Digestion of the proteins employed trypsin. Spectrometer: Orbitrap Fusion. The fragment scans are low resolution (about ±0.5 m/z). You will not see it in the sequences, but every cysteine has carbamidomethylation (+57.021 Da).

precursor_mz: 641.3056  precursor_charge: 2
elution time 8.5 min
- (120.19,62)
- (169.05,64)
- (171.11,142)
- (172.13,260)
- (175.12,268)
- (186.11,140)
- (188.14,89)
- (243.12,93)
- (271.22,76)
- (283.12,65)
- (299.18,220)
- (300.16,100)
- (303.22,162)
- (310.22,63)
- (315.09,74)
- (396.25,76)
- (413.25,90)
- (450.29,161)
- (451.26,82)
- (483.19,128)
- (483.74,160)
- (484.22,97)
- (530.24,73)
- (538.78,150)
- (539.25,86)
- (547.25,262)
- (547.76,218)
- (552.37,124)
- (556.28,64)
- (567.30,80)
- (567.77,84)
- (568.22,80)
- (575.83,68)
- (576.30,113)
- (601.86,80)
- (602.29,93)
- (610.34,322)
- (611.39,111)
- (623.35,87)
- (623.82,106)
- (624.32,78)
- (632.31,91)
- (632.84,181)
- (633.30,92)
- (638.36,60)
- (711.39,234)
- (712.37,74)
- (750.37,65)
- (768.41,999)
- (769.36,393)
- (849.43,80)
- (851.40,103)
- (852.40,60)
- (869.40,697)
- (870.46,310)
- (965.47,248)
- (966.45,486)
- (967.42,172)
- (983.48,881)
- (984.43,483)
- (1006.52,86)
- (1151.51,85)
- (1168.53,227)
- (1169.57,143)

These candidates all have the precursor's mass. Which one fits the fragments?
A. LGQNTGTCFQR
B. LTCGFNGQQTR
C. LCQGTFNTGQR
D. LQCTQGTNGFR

The answer is A.

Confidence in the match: very strong
Fragment assignments: [(768.41, "y6"), (983.48, "y8"), (869.40, "y7"), (966.45, "y8-NH3"), (984.43, "y8 13C"), (769.36, "y6 13C"), (610.34, "y4"), (870.46, "y7 13C"), (175.12, "y1"), (965.47, "y8-H2O"), (711.39, "y5"), (1168.53, "y10"), (299.18, "b3"), (967.42, "y8-NH3 13C"), (303.22, "y2"), (450.29, "y3"), (1169.57, "y10 13C"), (171.11, "b2"), (611.39, "y4 13C"), (851.40, "y7-H2O"), (632.31, "precursor-H2O^2"), (413.25, "b4"), (1151.51, "y10-NH3"), (396.25, "b4-NH3"), (271.22, "a3"), (712.37, "y5 13C"), (575.83, "y10-H2O^2"), (750.37, "y6-H2O"), (556.28, "y9^2"), (120.19, "Imm-F")]